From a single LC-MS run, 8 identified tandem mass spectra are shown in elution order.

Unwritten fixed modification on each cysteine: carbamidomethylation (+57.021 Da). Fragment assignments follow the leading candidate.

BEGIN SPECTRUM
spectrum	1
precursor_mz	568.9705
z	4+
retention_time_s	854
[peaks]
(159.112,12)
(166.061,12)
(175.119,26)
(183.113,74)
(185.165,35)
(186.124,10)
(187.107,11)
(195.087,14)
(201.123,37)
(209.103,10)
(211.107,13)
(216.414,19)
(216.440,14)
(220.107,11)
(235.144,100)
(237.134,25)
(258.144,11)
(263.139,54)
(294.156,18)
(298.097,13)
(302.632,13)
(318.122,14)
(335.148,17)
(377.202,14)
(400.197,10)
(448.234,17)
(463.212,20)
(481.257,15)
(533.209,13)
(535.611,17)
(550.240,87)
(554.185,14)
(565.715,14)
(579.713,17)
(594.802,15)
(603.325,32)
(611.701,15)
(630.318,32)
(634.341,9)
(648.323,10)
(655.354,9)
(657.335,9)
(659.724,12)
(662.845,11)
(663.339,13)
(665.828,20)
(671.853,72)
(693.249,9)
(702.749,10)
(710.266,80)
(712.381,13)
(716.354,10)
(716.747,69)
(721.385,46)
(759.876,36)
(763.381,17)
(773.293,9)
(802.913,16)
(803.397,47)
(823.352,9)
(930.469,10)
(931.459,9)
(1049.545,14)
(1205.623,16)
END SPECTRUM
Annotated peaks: 175.119 is y(1), 335.148 is y(2), 463.212 is y(3), 550.240 is y(4), 710.266 is y(5), 823.352 is y(6), 318.122 is y(2)-NH3, 533.209 is y(4)-NH3, 693.249 is y(5)-NH3, 211.107 is b(2)-H2O, 579.713 is b(9)-H2O++, 659.724 is b(10)-H2O++, 716.747 is b(11)-H2O++, 773.293 is b(12)-H2O++, 201.123 is a(2)
ID: EVDTCHHCHCNICSQCR
Confidence in the match: 0.90
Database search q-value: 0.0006
Protein match: Expressed protein (EmuJ_000314000, A0A068XZM2)

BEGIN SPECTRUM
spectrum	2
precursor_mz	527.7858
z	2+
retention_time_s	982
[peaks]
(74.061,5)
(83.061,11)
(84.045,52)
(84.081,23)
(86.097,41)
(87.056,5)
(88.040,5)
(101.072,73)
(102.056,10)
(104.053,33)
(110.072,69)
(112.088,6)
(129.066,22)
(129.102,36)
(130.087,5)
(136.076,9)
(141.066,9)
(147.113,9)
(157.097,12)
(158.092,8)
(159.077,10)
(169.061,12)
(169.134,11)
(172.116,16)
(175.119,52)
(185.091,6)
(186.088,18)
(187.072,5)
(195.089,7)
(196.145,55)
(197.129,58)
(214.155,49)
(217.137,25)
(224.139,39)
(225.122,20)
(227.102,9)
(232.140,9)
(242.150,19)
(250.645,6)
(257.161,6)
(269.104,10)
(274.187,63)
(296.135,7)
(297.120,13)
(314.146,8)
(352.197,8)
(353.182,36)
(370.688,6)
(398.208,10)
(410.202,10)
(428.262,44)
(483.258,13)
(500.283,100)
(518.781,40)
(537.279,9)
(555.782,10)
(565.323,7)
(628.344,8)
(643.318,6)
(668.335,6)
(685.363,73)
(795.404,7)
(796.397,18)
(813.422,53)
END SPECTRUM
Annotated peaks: 175.119 is y(1), 274.187 is y(2), 500.283 is y(4), 250.645 is y(4)++, 628.344 is y(5), 685.363 is y(6), 813.422 is y(7), 242.150 is b(2), 158.092 is y(1)-NH3, 257.161 is y(2)-NH3, 483.258 is y(4)-NH3, 668.335 is y(6)-NH3, 795.404 is y(7)-H2O, 796.397 is y(7)-NH3, 398.208 is y(7)-H2O++, 224.139 is b(2)-H2O, 225.122 is b(2)-NH3, 352.197 is b(3)-H2O, 353.182 is b(3)-NH3, 410.202 is b(4)-NH3, 537.279 is b(5)-H2O, 101.072 is a(1), 214.155 is a(2), 518.781 is parent-H2O++, 186.088 is QG internal, 227.102 is PE internal, 314.146 is QGQ internal, 84.045 is imm E-H2O, 86.097 is imm L/I, 102.056 is imm E, 112.088 is imm R-NH3
ID: QLQGQPEVR
Confidence in the match: 0.99
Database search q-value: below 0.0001
Protein match: Chloride intracellular channel 4 (EmuJ_000715100, A0A068Y495)

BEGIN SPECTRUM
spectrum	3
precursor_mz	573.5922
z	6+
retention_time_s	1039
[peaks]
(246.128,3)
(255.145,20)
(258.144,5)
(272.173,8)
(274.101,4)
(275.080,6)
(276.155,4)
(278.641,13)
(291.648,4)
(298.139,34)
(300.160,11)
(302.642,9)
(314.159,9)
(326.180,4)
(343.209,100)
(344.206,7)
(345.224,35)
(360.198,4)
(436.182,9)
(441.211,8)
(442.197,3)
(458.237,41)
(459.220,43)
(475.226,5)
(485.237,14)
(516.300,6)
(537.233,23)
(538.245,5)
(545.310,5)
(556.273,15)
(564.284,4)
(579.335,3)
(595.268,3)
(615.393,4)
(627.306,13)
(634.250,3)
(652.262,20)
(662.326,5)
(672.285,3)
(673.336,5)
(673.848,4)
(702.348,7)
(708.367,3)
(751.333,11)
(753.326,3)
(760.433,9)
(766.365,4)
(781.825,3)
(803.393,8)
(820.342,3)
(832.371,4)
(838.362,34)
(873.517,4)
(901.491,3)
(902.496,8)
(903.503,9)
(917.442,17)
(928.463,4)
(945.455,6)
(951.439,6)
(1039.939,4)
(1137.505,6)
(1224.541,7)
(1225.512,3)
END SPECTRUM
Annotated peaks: 276.155 is y(2), 436.182 is y(3), 537.233 is y(4), 652.262 is y(5), 751.333 is y(6), 838.362 is y(7), 951.439 is y(8), 1137.505 is y(10), 1224.541 is y(11), 1039.939 is y(20)++, 459.220 is b(4), 556.273 is b(5), 278.641 is b(5)++, 627.306 is b(6), 314.159 is b(6)++, 595.268 is b(18)+++, 258.144 is y(2)-H2O, 634.250 is y(5)-H2O, 820.342 is y(7)-H2O, 326.180 is b(3)-H2O, 441.211 is b(4)-H2O, 442.197 is b(4)-NH3, 274.101 is SGE internal, 298.139 is PAE internal
ID: SKQDPAPAEPAEHGSGSHGEDKSGELSVDTCEK
Confidence in the match: 0.90
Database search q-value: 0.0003
Protein match: Vacuolar protein sorting associated protein VTA1 (A0A068YAL4)

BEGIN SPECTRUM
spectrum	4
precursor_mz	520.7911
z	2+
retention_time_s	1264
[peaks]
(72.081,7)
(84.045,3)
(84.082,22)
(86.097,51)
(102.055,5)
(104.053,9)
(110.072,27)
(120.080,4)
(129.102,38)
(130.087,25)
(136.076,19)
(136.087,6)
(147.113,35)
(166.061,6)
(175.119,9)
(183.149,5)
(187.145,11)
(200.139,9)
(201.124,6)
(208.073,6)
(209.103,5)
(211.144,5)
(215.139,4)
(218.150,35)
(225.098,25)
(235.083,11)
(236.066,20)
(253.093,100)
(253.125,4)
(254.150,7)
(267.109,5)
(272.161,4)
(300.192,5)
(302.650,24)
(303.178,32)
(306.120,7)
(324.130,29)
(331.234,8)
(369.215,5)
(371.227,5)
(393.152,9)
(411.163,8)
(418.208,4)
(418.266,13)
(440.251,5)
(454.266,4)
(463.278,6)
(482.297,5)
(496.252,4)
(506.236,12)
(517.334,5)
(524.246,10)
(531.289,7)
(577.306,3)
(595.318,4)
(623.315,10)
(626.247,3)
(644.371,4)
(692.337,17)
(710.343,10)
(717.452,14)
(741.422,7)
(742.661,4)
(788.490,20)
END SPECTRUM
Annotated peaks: 147.113 is y(1), 218.150 is y(2), 331.234 is y(3), 418.266 is y(4), 517.334 is y(5), 717.452 is y(7), 788.490 is y(8), 463.278 is y(9)++, 253.093 is b(2), 324.130 is b(3), 411.163 is b(4), 524.246 is b(5), 623.315 is b(6), 710.343 is b(7), 129.102 is y(1)-H2O, 130.087 is y(1)-NH3, 200.139 is y(2)-H2O, 201.124 is y(2)-NH3, 235.083 is b(2)-H2O, 306.120 is b(3)-H2O, 393.152 is b(4)-H2O, 506.236 is b(5)-H2O, 692.337 is b(7)-H2O, 225.098 is a(2), 496.252 is a(5), 595.318 is a(6), 209.103 is HA internal, 254.150 is ASL-H2O internal, 272.161 is ASL internal, 300.192 is SLV internal, 371.227 is ASLV internal, 72.081 is imm V, 84.082 is imm K-NH3, 86.097 is imm L/I, 110.072 is imm H
ID: DHASLVSIAK
Confidence in the match: 0.99
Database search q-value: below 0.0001

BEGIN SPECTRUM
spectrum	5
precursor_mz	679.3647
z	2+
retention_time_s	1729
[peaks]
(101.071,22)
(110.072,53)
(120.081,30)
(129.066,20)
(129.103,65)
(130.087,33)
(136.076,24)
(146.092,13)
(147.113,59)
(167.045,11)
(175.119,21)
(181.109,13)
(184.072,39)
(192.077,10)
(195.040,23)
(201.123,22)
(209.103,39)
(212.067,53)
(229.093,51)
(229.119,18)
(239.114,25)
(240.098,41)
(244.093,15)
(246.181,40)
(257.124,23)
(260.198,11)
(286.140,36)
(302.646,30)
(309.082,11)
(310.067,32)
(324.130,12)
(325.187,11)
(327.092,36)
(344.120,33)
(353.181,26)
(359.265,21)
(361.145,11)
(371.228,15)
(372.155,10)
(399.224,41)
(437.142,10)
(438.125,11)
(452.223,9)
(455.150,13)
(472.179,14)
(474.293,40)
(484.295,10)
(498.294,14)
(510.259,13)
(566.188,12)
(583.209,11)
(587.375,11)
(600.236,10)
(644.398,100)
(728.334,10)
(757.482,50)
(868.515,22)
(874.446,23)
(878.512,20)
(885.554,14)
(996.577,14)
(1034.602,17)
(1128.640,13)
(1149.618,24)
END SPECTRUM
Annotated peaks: 147.113 is y(1), 246.181 is y(2), 359.265 is y(3), 474.293 is y(4), 587.375 is y(5), 644.398 is y(6), 757.482 is y(7), 229.093 is b(2), 344.120 is b(3), 472.179 is b(4), 600.236 is b(5), 129.103 is y(1)-H2O, 130.087 is y(1)-NH3, 868.515 is y(8)-NH3, 996.577 is y(9)-NH3, 498.294 is y(9)-H2O++, 212.067 is b(2)-NH3, 327.092 is b(3)-NH3, 455.150 is b(4)-NH3, 583.209 is b(5)-NH3, 201.123 is ID-CO internal, 229.119 is ID internal, 244.093 is DQ internal, 257.124 is QQ internal, 286.140 is GID internal, 399.224 is IGID internal, 101.071 is imm Q
ID: NNDQQIGIDIVK via the M+1 peak
Confidence in the match: 0.90

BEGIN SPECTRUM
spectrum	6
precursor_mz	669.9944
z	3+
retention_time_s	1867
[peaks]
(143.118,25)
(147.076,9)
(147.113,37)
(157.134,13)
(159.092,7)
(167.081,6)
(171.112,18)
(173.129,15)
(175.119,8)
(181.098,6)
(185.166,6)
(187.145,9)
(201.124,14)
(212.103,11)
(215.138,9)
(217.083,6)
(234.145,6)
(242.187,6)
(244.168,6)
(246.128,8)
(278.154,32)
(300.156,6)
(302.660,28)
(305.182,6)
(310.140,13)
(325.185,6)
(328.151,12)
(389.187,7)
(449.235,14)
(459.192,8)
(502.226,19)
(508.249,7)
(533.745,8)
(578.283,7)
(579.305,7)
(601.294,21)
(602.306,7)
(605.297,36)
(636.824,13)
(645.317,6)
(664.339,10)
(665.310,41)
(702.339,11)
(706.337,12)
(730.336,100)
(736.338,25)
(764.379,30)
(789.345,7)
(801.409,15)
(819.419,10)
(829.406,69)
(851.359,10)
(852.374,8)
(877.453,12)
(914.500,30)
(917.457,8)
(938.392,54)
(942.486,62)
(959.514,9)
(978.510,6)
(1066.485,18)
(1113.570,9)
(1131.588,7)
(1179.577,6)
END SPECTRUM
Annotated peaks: 147.113 is y(1), 278.154 is y(2), 508.249 is y(4), 605.297 is y(5), 736.338 is y(6), 851.359 is y(7), 938.392 is y(8), 1066.485 is y(9), 533.745 is y(9)++, 1179.577 is y(10), 502.226 is b(4), 601.294 is b(5), 730.336 is b(6), 829.406 is b(7), 942.486 is b(8), 579.305 is b(10)++, 636.824 is b(11)++, 702.339 is b(12)++, 389.187 is y(3)-H2O, 801.409 is a(7), 217.083 is SE internal, 242.187 is LK internal, 310.140 is PTE-H2O internal, 328.151 is PTE internal, 459.192 is MPTE internal
ID: (ac)-SRSEVEVLKSDMPTEMK
Confidence in the match: 0.99
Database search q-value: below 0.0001
Protein match: Tegumental protein (EmuJ_000372400, A0A068XW45)
Likely also present: LSDSSGKLELTIVSEGSASK (3+, m/z 670.02): 201.124 is b(2), 234.145 is y(2), 305.182 is y(3), 449.235 is y(5), 665.310 is y(7), 764.379 is y(8), 917.457 is b(9), 978.510 is y(10), 1131.588 is b(11)

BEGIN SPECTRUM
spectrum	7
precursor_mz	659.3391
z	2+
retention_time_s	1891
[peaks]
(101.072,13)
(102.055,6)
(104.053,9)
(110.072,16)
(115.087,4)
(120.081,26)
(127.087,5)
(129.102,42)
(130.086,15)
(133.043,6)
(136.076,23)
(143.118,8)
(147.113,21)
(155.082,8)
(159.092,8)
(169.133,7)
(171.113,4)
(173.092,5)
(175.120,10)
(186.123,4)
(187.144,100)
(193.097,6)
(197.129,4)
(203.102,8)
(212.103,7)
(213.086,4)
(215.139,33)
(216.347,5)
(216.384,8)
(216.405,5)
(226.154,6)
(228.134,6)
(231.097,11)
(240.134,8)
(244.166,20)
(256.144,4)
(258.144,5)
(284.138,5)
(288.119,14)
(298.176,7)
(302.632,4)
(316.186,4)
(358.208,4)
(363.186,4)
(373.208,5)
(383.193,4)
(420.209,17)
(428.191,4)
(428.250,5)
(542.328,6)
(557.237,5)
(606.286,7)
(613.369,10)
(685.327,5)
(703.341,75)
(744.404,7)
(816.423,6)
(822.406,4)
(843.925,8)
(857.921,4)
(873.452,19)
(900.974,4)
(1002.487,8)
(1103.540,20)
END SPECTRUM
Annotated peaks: 147.113 is y(1), 363.186 is y(3), 420.209 is y(4), 606.286 is y(5), 703.341 is y(6), 816.423 is y(7), 873.452 is y(8), 1002.487 is y(9), 1103.540 is y(10), 215.139 is b(2), 316.186 is b(3), 129.102 is y(1)-H2O, 130.086 is y(1)-NH3, 258.144 is y(2)-H2O, 685.327 is y(6)-H2O, 197.129 is b(2)-H2O, 298.176 is b(3)-H2O, 187.144 is a(2), 143.118 is GL-CO internal, 171.113 is GL internal, 203.102 is TE-CO internal, 213.086 is TE-H2O internal, 231.097 is TE internal, 256.144 is PW-CO internal, 284.138 is PW internal, 288.119 is TEG internal, 428.191 is PWGS internal, 557.237 is PWGSE internal, 102.055 is imm E, 159.092 is imm W
ID: TLTEGLPWGSEK
Confidence in the match: 0.99
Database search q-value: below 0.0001
Protein match: Initiation factor eif gamma (EmuJ_000683000, A0A068YAJ6)

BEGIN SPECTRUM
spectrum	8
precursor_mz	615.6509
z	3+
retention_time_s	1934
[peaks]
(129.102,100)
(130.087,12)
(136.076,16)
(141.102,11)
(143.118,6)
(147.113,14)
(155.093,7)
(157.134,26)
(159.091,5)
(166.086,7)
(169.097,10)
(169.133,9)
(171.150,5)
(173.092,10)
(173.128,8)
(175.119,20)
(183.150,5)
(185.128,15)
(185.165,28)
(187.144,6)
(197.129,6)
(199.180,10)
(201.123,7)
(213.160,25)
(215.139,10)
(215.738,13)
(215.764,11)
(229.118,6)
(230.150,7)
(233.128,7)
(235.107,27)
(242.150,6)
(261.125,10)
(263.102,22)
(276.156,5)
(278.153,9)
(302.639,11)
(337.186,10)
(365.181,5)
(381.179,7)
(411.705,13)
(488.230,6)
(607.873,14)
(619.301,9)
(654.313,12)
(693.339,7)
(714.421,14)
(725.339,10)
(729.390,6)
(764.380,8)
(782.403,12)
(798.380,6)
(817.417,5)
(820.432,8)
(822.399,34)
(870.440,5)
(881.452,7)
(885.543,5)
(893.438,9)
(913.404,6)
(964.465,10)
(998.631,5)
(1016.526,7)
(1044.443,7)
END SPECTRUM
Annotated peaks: 147.113 is y(1), 276.156 is y(2), 654.313 is y(5), 725.339 is y(6), 822.399 is y(7), 411.705 is y(7)++, 893.438 is y(8), 964.465 is y(9), 782.403 is b(9), 129.102 is y(1)-H2O, 130.087 is y(1)-NH3, 365.181 is b(4)-H2O, 764.380 is b(9)-H2O, 242.150 is LAG internal, 136.076 is imm Y
ID: EGPVSLAGAVAAPATNYEK
Confidence in the match: 0.90
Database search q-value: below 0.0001
Protein match: Spectrin beta chain (EmuJ_000849000, A0A068YF82)

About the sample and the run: The sample was taken from Echinococcus multilocularis. Sample details: material: metacestode vesicle tissue; method: nanoLC C18, Q Exactive, data-dependent label-free. The proteins had been digested by trypsin. Fragment ions were generated by HCD.